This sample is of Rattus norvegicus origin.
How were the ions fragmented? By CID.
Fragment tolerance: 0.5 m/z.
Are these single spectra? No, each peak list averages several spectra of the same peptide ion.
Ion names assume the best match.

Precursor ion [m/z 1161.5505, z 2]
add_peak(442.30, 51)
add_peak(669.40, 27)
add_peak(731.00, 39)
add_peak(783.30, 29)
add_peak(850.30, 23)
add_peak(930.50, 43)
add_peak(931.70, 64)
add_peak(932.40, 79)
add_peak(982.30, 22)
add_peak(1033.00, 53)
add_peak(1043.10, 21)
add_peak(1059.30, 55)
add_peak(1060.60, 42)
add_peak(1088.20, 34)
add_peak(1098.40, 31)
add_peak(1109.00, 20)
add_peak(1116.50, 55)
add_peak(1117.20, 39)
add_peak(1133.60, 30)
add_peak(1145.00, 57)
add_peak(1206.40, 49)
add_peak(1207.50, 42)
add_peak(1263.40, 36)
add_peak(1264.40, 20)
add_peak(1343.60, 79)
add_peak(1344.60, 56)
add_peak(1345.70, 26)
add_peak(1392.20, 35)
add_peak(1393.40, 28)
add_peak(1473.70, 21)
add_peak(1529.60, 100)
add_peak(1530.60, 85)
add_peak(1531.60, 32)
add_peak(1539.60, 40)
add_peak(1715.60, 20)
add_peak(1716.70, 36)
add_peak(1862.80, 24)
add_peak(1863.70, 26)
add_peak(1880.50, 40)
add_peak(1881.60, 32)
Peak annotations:
mz,ion
442.30,y4
669.40,y6
783.30,y7
850.30,b8
930.50,y8
1059.30,y9
1098.40,b10-H2O
1109.00,y19-H2O 2+
1116.50,b10
1206.40,y10
1207.50,y10 iso1
1263.40,b11
1264.40,b11 iso1
1343.60,y11
1344.60,y11 iso1
1529.60,y13
1530.60,y13 iso1
1539.60,b13
1715.60,y14
1862.80,y15
1880.50,b16
1881.60,b16 iso1
Matches: {"SGDTVFWGEHFEFNNLPAVR": "99%"}
PTMs: none; Intensity explained: 58%; Backbone bonds with an ion: 11 of 19; Taxon: Rattus norvegicus; Order taken from the database: S1-V5, N15-L16, P17-R20